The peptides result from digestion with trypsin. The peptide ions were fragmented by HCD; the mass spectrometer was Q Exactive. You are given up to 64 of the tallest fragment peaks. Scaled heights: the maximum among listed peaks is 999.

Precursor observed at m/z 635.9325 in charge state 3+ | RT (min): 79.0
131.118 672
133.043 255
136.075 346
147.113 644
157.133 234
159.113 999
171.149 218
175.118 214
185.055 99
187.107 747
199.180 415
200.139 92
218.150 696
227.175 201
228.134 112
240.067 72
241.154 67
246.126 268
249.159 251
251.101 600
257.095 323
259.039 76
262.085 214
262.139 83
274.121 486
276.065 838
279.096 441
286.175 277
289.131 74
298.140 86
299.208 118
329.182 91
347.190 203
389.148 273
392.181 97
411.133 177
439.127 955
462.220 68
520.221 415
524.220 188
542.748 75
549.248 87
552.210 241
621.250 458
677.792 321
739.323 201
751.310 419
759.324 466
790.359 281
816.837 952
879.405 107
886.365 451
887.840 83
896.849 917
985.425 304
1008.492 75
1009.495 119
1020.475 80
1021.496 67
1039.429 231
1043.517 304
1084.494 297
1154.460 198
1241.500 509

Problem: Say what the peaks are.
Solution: [(133.043, "immonium C(cam)"), (136.075, "immonium Y"), (147.113, "y1"), (200.139, "y2-H2O"), (218.150, "y2"), (246.126, "a2"), (251.101, "internal DY-CO"), (274.121, "b2"), (276.065, "internal C(+57.02)D"), (279.096, "internal DY"), (289.131, "internal C(+57.02)K"), (329.182, "y3-H2O"), (347.190, "y3"), (389.148, "b3"), (392.181, "internal DYI"), (439.127, "internal C(+57.02)DY"), (462.220, "y4"), (520.221, "y9++"), (524.220, "a4"), (549.248, "y5"), (552.210, "b4"), (621.250, "y11++"), (677.792, "y12++"), (751.310, "y7"), (759.324, "y13++"), (816.837, "y14++"), (879.405, "y8"), (887.840, "y15-H2O++"), (896.849, "y15++"), (1039.429, "y9"), (1154.460, "y10"), (1241.500, "y11")]

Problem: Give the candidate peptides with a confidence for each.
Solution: IC(+57.02)DYISDC(+57.02)KDSSDEAK (0.99)

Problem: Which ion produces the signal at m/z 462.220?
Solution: m/z 462.220 is y4: the last 4 residues (DEAK), charge 1+.

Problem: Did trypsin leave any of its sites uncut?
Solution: Cleavage did not occur after K9; the total is 1.